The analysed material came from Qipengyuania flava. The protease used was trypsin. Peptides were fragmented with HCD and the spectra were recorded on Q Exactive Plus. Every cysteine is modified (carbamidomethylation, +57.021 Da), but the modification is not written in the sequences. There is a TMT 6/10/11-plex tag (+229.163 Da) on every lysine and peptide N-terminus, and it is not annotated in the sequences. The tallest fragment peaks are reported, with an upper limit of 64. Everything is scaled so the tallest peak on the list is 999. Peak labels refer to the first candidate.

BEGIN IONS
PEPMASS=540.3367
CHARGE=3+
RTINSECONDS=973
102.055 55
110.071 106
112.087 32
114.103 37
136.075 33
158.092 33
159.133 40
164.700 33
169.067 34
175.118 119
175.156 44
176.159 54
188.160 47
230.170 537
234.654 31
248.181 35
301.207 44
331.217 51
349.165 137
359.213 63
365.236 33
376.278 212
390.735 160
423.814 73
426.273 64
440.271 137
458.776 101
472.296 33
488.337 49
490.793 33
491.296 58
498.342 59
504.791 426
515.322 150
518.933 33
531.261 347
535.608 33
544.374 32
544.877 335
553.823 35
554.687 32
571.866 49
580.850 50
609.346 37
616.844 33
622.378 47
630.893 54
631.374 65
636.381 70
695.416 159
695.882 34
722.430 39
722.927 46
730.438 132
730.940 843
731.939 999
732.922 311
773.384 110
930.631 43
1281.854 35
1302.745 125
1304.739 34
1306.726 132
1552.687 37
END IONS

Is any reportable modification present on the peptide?
None to report.

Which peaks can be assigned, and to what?
y1 at 376.278, y3^2+ at 423.814, y4^2+ at 488.337, y5^2+ at 544.877, y7^2+ at 630.893, b1 at 359.213, b3 at 531.261, b5 at 773.384, b7^2+ at 622.378, a1 at 331.217, immonium E at 102.055, tag ion at 230.170

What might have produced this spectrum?
EGDIELKK - secure

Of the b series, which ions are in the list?
b1, b3, b5 and b7.

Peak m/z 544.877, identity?
m/z 544.877 is y5^2+: the last 5 residues (IELKK), charge 2+.

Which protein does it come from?
GNAT family N-acetyltransferase (D0Y83_05865, A0A5P6NCE5), residues 91 to 98; it is shared, with other genes numbering 1.

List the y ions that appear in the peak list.
y1, y3, y4, y5 and y7.